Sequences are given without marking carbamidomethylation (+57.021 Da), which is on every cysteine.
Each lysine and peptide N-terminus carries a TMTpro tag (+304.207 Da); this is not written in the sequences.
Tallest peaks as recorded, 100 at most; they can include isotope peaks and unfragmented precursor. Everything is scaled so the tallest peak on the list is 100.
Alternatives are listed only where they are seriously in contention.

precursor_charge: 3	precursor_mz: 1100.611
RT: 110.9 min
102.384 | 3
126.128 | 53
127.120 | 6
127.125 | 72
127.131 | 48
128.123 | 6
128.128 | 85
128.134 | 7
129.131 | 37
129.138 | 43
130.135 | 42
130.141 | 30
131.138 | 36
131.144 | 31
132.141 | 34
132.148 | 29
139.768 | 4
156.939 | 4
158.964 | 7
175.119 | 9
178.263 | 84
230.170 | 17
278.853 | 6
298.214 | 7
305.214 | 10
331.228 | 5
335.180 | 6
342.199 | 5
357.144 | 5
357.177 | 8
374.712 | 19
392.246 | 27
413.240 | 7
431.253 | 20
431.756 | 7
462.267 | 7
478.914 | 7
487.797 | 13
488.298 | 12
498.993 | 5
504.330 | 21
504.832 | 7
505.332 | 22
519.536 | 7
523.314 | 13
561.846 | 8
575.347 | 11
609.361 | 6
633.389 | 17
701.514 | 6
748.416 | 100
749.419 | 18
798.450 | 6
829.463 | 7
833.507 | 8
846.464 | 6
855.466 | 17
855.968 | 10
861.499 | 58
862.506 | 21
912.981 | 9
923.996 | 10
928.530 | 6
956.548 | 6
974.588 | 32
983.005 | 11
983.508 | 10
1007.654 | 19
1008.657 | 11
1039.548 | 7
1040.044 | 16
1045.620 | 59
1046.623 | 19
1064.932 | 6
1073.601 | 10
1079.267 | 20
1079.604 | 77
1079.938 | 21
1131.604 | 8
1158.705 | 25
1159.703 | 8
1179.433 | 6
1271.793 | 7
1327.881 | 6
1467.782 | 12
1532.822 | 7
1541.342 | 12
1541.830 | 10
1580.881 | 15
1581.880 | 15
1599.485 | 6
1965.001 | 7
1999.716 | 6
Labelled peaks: 175.119 (y1), 462.267 (y4), 575.347 (y5), 1007.654 (y6), 504.330 (y6++), 561.846 (y7++), 1580.881 (y11), 855.466 (y12++), 912.981 (y13++), 392.246 (b1), 505.332 (b2), 633.389 (b3), 748.416 (b4), 861.499 (b5), 974.588 (b6), 1045.620 (b7), 1158.705 (b8), 1271.793 (b9), 846.464 (y12-H2O++), 1965.001 (y15-CH4SO), 833.507 (a5), 1079.267 (parent-CH4SO+++), 298.214 (int IIA), 342.199 (int DII), 357.177 (int LQD), 413.240 (int DIIA), 305.214 (whole tag), 126.128 (tag reporter), 127.120 (tag reporter), 127.125 (tag reporter), 127.131 (tag reporter), 128.123 (tag reporter), 128.128 (tag reporter), 128.134 (tag reporter), 129.131 (tag reporter), 129.138 (tag reporter), 130.135 (tag reporter), 130.141 (tag reporter), 131.138 (tag reporter), 131.144 (tag reporter), 132.141 (tag reporter), 132.148 (tag reporter), 504.832 (y6++ M+1), 749.419 (b4 M+1), 855.968 (y12++ M+1), 862.506 (b5 M+1), 1008.657 (y6 M+1), 1046.623 (b7 M+1), 1159.703 (b8 M+1), 1581.880 (y11 M+1)
First choice: SLQDIIAILGM(+15.99)DELSEEDKLTVSR
Certainty: 0.90
Modifications: oxidation on M11
Elemental formula: C130[13C]14H245N31[15N]4O49S
Intensity explained: 70%
Cleavages seen: 17 of 23
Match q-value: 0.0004
Protein match: ATP synthase F(1) complex catalytic subunit beta, mitochondrial (Atp5f1b, P56480)
Species: Mus musculus
Observed mass: 3298.811 Da
Residues the ladder does not order: G10-M11, L14-E17, T21-S23

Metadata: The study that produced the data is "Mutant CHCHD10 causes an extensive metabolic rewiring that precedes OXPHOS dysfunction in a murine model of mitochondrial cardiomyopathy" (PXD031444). Species sampled: Mus musculus. Sample conditions: material: heart. Proteolysis was carried out with trypsin. Fragmentation was carried out by HCD, with Orbitrap Fusion Lumos as the instrument.